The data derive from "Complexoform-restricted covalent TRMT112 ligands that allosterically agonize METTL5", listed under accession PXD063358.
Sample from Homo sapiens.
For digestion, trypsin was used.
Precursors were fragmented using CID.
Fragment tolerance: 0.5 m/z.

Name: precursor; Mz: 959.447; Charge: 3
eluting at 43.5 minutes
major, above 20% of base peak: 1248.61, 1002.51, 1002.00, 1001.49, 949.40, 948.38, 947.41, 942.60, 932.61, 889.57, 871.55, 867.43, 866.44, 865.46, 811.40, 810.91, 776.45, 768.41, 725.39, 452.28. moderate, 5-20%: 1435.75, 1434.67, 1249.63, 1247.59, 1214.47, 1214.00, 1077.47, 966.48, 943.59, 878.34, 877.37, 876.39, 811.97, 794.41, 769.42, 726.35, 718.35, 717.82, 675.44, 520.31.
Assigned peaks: 520.31 [y6], 1247.59 [y13], 1001.49 [y21++], 718.35 [y22+++ +C[Trioxidation]], 452.28 [b1 +[TMTpro]-M[Oxidation]], 725.39 [b4 +SGE], 876.39 [b5 +C[Trioxidation]], 947.41 [b6 +A]
Candidate peptides:
#1 [TMTpro]-M[Oxidation]SGEC[Trioxidation]APNVSVSVSTSHTTISGGGSR [0.40]